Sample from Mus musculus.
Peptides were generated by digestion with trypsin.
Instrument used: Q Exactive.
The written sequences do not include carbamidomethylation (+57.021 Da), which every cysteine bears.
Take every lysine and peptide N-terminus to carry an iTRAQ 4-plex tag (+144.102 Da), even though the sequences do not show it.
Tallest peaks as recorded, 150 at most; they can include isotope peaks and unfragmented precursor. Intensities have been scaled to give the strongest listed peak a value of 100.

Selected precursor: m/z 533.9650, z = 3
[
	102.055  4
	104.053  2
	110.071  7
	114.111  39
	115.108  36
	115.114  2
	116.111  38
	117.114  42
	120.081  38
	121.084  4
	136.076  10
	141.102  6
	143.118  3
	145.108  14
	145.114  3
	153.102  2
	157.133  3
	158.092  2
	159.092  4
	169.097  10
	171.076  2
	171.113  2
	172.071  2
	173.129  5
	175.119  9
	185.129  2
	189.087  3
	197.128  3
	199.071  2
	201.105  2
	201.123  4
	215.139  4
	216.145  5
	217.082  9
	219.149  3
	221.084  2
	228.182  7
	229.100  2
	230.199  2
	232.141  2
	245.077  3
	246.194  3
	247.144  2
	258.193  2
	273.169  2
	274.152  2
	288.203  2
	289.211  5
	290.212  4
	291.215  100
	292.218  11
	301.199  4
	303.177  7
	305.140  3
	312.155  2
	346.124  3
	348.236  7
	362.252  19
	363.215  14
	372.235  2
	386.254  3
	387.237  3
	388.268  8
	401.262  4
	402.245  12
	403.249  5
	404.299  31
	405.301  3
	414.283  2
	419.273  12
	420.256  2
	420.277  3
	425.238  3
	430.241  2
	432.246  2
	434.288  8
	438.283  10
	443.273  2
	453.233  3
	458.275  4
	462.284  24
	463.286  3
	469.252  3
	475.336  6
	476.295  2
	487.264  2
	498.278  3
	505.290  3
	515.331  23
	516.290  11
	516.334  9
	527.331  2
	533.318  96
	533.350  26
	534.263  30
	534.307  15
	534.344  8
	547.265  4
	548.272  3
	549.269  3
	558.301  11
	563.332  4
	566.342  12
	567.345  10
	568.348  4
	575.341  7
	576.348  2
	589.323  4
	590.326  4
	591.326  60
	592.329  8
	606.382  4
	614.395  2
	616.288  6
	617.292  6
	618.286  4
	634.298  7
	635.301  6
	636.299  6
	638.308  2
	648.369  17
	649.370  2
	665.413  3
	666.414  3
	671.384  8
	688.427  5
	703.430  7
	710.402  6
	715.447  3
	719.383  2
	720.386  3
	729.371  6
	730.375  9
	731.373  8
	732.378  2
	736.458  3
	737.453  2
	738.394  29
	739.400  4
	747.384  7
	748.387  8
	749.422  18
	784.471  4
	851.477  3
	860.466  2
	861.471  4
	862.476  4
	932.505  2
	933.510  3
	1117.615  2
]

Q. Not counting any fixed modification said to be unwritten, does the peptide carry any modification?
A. Nope.

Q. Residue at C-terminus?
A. Residue: lysine (K).

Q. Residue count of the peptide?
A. Residues: 11.

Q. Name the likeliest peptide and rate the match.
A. AFVEFLTDEIK (firm)

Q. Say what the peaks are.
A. 291.215 = y1, 591.326 = b4, 117.114 = reporter, 114.111 = reporter, 116.111 = reporter, 120.081 = imm(F), 115.108 = reporter, 404.299 = y2, 738.394 = b5, 462.284 = b3, 515.331 = y3-H2O, 749.422 = y5, 648.369 = y4, 363.215 = b2, 145.108 = intact tag, 292.218 = y1 iso1, 516.334 = y3-H2O iso1, 217.082 = internal TD, 434.288 = a3, 592.329 = b4 iso1, 710.402 = a5, 216.145 = b1, 215.139 = internal LT, 739.400 = b5 iso1, 102.055 = imm(E), 563.332 = a4, 121.084 = imm(F) iso1, 197.128 = internal LT-H2O, 245.077 = internal DE, 189.087 = internal TD-CO, 505.290 = y7^2, 720.386 = b5-H2O, 405.301 = y2 iso1, 463.286 = b3 iso1, 346.124 = internal TDE, 851.477 = b6, 219.149 = internal FV-CO, 115.114 = reporter, 649.370 = y4 iso1, 199.071 = internal TD-H2O, 247.144 = internal FV

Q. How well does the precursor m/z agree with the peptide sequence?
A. The deviation from the calculated m/z of 533.9673 is -4.2 ppm.

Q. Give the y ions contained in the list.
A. y1, y2, y4, y5 and y7.